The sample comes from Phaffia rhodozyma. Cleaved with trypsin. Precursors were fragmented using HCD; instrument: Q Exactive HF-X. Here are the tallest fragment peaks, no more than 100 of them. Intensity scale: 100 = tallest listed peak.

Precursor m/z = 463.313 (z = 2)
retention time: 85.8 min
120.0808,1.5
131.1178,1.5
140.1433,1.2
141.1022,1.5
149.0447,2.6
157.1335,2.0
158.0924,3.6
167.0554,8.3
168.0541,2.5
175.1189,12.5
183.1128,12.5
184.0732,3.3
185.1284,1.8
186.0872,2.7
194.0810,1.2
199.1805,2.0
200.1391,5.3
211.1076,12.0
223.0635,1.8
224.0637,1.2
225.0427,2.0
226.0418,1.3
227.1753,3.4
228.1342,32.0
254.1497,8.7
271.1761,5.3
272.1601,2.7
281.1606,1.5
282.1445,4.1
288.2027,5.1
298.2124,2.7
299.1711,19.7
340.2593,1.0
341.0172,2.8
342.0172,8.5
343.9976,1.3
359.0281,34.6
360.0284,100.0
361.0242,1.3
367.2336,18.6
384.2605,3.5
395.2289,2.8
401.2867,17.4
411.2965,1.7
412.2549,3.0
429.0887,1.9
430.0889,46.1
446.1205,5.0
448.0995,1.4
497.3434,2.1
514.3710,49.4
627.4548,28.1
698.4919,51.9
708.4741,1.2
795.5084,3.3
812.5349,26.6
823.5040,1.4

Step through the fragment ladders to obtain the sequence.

The precursor m/z of 463.313 at charge 2+ translates to a neutral mass of 924.611 Da.

y series read C-terminus first; origin at water plus a proton (19.018):
y1 175.1189: +156.1011 = R
y2 288.2027: +113.0838 = L/I
y3 401.2867: +113.0840 = L/I
y4 514.3710: +113.0843 = L/I
y5 627.4548: +113.0838 = L/I
y6 698.4919: +71.0371 = A
y7 812.5349: +114.0430 = N
From the end of the y ladder to the whole peptide (MH+): 113.08 = L/I

With a proton (1.007) as the starting point, the b ladder from the N-terminus reads:
b2 228.1342: +227.1269 = a gap consistent with A + R, or L/I + N, or Q + V
b3 299.1711: +71.0369 = A
b4 412.2549: +113.0838 = L/I

With a calculated mass of 924.612 Da, LNALLLLR is the matched peptide. Caveat: nothing in these steps tells L from I.

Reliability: confident
Peak labels:
| m/z | ion |
|---|---|
| 157.1335 | int. AL-CO |
| 158.0924 | y1-NH3 |
| 175.1189 | y1 |
| 185.1284 | int. AL |
| 186.0872 | int. NA |
| 199.1805 | int. LL-CO |
| 200.1391 | a2 |
| 211.1076 | b2-NH3 |
| 227.1753 | int. LL |
| 228.1342 | b2 |
| 271.1761 | a3 |
| 281.1606 | b3-H2O |
| 282.1445 | b3-NH3 |
| 288.2027 | y2 |
| 298.2124 | int. ALL |
| 299.1711 | b3 |
| 340.2593 | int. LLL |
| 384.2605 | y3-NH3 |
| 395.2289 | b4-NH3 |
| 401.2867 | y3 |
| 411.2965 | int. ALLL |
| 412.2549 | b4 |
| 497.3434 | y4-NH3 |
| 514.3710 | y4 |
| 627.4548 | y5 |
| 698.4919 | y6 |
| 795.5084 | y7-NH3 |
| 812.5349 | y7 |